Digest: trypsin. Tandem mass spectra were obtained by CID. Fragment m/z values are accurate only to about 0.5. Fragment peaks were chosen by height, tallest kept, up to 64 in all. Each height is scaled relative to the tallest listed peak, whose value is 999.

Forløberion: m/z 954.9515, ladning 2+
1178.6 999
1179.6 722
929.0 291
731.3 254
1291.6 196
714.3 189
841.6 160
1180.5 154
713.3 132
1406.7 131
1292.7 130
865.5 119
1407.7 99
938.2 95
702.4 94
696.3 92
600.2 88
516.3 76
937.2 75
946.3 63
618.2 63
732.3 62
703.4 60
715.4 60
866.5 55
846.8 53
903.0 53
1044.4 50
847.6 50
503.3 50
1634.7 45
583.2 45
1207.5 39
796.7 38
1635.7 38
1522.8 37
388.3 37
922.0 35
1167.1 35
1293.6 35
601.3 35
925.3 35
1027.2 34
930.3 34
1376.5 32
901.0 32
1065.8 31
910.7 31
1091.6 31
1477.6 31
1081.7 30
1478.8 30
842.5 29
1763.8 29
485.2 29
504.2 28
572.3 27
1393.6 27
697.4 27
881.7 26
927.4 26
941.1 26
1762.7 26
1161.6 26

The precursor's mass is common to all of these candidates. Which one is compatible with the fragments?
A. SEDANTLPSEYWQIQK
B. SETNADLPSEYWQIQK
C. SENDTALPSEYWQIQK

Result: B, SETNADLPSEYWQIQK. Ion types: b and y; matched: 15 for A, 20 for B and 16 for C.

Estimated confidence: 0.99
Peaks accounted for:
mz,ion
1178.6,y9
1179.6,y9 isotope
731.3,b7
1291.6,y10
714.3,b7-NH3
713.3,b7-H2O
1406.7,y11
1292.7,y10 isotope
865.5,y6
1407.7,y11 isotope
702.4,y5
600.2,b6-H2O
516.3,y4
618.2,b6
732.3,b7 isotope
715.4,b7-NH3 isotope
866.5,y6 isotope
1044.4,b10
503.3,b5
1634.7,b14
1207.5,b11
1635.7,b14 isotope
388.3,y3
1376.5,b12-NH3
1477.6,y12
1478.8,y12 isotope
1763.8,b15 isotope
485.2,b5-H2O
1393.6,b12
1762.7,b15
1161.6,y9-NH3